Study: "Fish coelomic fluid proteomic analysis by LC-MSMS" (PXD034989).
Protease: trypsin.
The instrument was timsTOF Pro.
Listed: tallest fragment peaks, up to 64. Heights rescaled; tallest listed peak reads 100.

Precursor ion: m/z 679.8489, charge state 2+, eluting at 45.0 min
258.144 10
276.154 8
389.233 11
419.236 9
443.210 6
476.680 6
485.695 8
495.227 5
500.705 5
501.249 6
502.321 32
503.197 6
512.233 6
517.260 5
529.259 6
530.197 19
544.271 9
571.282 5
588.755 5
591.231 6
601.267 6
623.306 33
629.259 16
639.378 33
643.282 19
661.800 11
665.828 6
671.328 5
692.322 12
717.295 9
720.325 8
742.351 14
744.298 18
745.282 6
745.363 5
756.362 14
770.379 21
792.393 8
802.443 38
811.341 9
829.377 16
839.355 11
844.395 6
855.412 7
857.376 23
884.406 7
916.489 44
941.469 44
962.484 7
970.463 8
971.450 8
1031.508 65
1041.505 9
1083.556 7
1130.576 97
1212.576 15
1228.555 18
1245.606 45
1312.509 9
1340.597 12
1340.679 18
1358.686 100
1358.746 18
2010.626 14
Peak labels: 258.144 (y2-H2O), 276.154 (y2), 389.233 (y3), 443.210 (b4), 502.321 (y4), 530.197 (internal DNYH), 623.306 (y10^2+), 639.378 (y5), 671.328 (parent-NH3^2+), 692.322 (a6), 720.325 (b6), 802.443 (y6), 829.377 (a7), 839.355 (b7-H2O), 857.376 (b7), 916.489 (y7), 970.463 (b8), 1031.508 (y8), 1083.556 (b9), 1130.576 (y9), 1212.576 (b10), 1245.606 (y10), 1358.686 (parent)
Leading candidate: LDVDNYHIIEK
Est. probability: 99%
Could also be: n/a
PTMs: none | Monoisotopic mass: 1357.6878 Da | Precursor error: -3.3 ppm | Backbone bonds with an ion: 10 of 10 | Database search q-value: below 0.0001 | Protein: Semaphorin 7A (JohnMiltonHagen blood group) (sema7a, A0A8C9ZEI2) | Location: 72-82